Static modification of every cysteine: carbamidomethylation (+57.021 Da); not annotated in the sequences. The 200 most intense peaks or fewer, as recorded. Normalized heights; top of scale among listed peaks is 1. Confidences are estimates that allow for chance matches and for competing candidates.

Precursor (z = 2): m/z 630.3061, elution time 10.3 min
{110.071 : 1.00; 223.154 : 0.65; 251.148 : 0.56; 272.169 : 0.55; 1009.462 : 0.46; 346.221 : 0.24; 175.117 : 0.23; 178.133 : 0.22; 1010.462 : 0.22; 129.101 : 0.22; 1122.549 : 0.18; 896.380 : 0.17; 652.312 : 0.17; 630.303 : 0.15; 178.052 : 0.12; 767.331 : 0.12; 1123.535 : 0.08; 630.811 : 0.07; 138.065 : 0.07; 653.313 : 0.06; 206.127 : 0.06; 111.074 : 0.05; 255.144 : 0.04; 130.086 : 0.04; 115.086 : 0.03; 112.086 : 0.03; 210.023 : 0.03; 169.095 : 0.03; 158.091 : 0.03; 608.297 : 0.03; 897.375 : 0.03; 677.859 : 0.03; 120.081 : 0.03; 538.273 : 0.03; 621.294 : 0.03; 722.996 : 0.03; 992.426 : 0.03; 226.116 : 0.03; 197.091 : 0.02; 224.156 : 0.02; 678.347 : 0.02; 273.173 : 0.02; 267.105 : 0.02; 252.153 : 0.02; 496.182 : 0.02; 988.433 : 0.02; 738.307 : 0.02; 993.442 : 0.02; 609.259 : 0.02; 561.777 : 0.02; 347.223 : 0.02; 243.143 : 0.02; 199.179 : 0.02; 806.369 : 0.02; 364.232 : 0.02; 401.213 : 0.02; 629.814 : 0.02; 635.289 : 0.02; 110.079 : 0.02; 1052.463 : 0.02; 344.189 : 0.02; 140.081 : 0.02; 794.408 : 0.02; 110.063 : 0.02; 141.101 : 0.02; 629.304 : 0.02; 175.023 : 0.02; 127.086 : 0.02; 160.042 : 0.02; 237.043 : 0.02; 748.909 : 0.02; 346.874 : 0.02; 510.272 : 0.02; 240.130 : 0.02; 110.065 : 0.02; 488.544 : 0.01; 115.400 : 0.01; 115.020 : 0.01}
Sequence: HLLEDNHEPR (confidence 0.99)
Modifications: none | Molecular formula: C53H82N18O18 | Mass error: -6.2 ppm | Matched intensity: 77% | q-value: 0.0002 | Protein match: Helicase (SCO1152, Q9KZJ3) | Residues: 470-479 | Neutral mass: 1258.598 Da
Fragment annotation: 110.071 immonium H | 111.074 immonium H+i | 112.086 immonium R-NH3 | 158.091 y1-NH3 | 175.117 y1 | 223.154 a2 | 224.156 a2+i | 251.148 b2 | 252.153 b2+i | 255.144 y2-NH3 | 267.105 internal-HE | 272.169 y2 | 273.173 y2+i | 346.221 b3-H2O | 347.223 b3-H2O+i | 364.232 b3 | 401.213 y3 | 538.273 y4 | 561.777 y9(2+) | 608.297 b5 | 621.294 prec-H2O(2+) | 630.303 prec(2+) | 630.811 prec(2+)+i | 635.289 y5-NH3 | 652.312 y5 | 653.313 y5+i | 767.331 y6 | 896.380 y7 | 988.433 b8 | 992.426 y8-NH3 | 1009.462 y8 | 1010.462 y8+i | 1122.549 y9

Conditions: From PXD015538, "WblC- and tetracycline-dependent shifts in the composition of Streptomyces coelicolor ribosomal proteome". Organism: Streptomyces coelicolor A3(2). YEME cultures treated with 0.25 µg/ml tetracycline for 2 h; 70S ribosomes purified by sucrose gradient, urea denatured, reduced, alkylated, trypsin digested, C18 cleaned; nanoLC C18 100 min gradient, Q Exactive HCD, label-free quantification in MaxQuant. The sample: strain: A3(2); material: 70S ribosome fraction; genotype: wild type; treatment: untreated. Protease: trypsin. Recorded with HCD fragmentation (instrument: Q Exactive).